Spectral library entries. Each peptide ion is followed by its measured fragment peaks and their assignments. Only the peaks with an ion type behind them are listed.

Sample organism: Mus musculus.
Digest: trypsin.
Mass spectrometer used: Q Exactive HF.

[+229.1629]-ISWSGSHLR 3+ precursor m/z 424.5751
110.072	36	Imm-H
112.088	5	Imm-R-NH3
158.093	7	y1-NH3
159.092	52	Imm-W
175.119	40	y1
213.135	13	y3++
230.171	100	whole tag
256.651	5	y4++
264.110	5	int(GSH-H2O)
282.121	9	int(GSH)
288.204	19	y2
315.260	23	a1
343.255	38	b1
369.152	5	int(SGSH)
402.292	10	a2
408.237	3	y3-NH3
412.277	8	b2-H2O
430.287	40	b2
512.295	6	y4
551.306	2	y5-H2O
569.316	20	y5
639.323	2	y6-NH3
656.348	17	y6
760.420	2	b5
Reliability: firm, 99%

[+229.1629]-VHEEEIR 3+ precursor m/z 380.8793
102.055	28	Imm-E
110.072	100	Imm-H
112.087	4	Imm-R-NH3
157.108	1	y1-H2O
158.093	13	y1-NH3
175.119	33	y1
230.170	54	whole tag
231.098	5	int(EE-CO)
233.653	12	b2++
239.114	1	int(HE-CO)
241.082	8	int(EE-H2O)
249.098	1	int(HE-H2O)
259.093	7	int(EE)
267.109	2	int(HE)
271.177	8	y2-NH3
288.203	31	y2
298.173	5	b3++
301.244	37	a1
329.239	61	b1
362.695	2	b4++
370.125	3	int(EEE-H2O)
388.136	2	int(EEE)
399.235	5	y3-H2O
406.699	2	y6++
417.246	10	y3
427.215	1	b5++
438.303	8	a2
466.298	20	b2
528.278	6	y4-H2O
546.289	12	y4
595.340	2	b3
657.321	4	y5-H2O
675.332	9	y5
812.391	1	y6
Reliability: firm, 99%

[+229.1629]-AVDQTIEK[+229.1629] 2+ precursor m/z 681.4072
101.071	1	Imm-Q
102.055	4	Imm-E
215.140	1	int(TI)
230.170	100	whole tag
244.093	2	int(DQ)
273.213	25	a1
301.208	40	b1
327.129	1	int(DQT-H2O)
345.141	2	int(DQT)
372.281	9	a2
376.276	25	y1
400.276	15	b2
487.310	1	a3
505.319	19	y2
515.304	47	b3
615.367	4	a4
618.403	12	y3
643.362	17	b4
716.413	7	a5
719.452	10	y4
726.401	5	b5-H2O
744.411	16	b5
829.500	6	y5-H2O
830.491	6	y5-NH3
847.509	10	y5
857.492	6	b6
962.537	8	y6
986.533	8	b7
1061.607	5	y7
Reliability: firm, 99%

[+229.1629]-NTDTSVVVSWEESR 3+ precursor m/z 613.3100
102.056	6	Imm-E
112.087	7	Imm-R-NH3
158.092	20	y1-NH3
159.092	37	Imm-W
159.113	6	int(SV-CO)
171.149	15	int(VV-CO)
175.119	32	y1
187.108	8	int(SV)
199.144	6	int(VV)
230.171	56	whole tag
245.124	13	y2-NH3
246.124	21	int(SW-CO)
259.092	2	int(EE)
262.151	49	y2
274.119	21	int(SW)
288.135	4	int(WE-CO)
316.130	8	int(WE)
344.214	16	b1
373.184	6	y3-H2O
391.195	20	y3
403.163	9	int(SWE)
445.173	4	int(WEE)
445.262	17	b2
502.227	6	y4-H2O
520.237	21	y4
560.289	70	b3
633.343	5	a4
643.326	17	b4-H2O
661.337	34	b4
706.317	29	y5
720.375	26	a5
730.359	82	b5-H2O
748.369	100	b5
775.338	4	y6-H2O
793.349	56	y6
819.442	27	a6
829.427	17	b6-H2O
847.437	50	b6
892.418	35	y7
946.505	14	b7
991.487	17	y8
Reliability: firm, 99%